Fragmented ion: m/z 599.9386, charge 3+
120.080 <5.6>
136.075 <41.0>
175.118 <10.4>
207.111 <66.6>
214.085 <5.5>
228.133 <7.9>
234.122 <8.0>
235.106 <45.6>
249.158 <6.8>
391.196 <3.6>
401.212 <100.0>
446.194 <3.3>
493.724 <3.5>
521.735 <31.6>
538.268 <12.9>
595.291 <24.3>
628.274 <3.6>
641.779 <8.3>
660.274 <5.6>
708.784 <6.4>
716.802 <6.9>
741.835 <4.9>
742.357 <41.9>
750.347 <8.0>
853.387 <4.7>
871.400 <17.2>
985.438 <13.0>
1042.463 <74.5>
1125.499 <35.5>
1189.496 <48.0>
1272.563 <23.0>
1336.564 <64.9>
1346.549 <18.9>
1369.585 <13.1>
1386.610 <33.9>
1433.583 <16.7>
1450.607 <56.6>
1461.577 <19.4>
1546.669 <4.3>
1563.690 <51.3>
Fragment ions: 401.212 [y_3+]; 1042.463 [y_9+]; 207.111 [a_2+]; 1336.564 [y_11+]; 1450.607 [y_12+]; 1563.690 [y_13+]; 1189.496 [y_10+]; 235.106 [b_2+]; 742.357 [y_6+]; 136.075 [Y immonium]; 1125.499 [y_10-CH4SO+]; 1386.610 [y_12-CH4SO+]; 521.735 [y_9++]; 595.291 [y_5+]; 1272.563 [y_11-CH4SO+]; 871.400 [y_7+]; 1433.583 [y_12-NH3+]; 985.438 [y_8+]; 538.268 [y_4+]; 175.118 [y_1+]; 228.133 [int LN]; 716.802 [y_12-H2O++]; 120.080 [F immonium]; 660.274 [y_11-NH3++]; 853.387 [y_7-H2O+]; 1546.669 [y_13-NH3+]; 391.196 [int YLN]
Best match: AYLNFM[Oxidation]GNEFGHPER (0.99)
Chemical formula: C80H112N22O24S; Error: -0.0 ppm; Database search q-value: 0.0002; Measured neutral mass: 1796.794 Da

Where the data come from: In terms of species, the sample is from Arabidopsis thaliana. Sample conditions: strain: Col-0; extract: anti-YFP co-immunoprecipitate. The protease here was trypsin. Mass spectrometer used: Q Exactive. Multiply charged fragments may be listed at their singly charged m/z, since the data were charge-deconvoluted.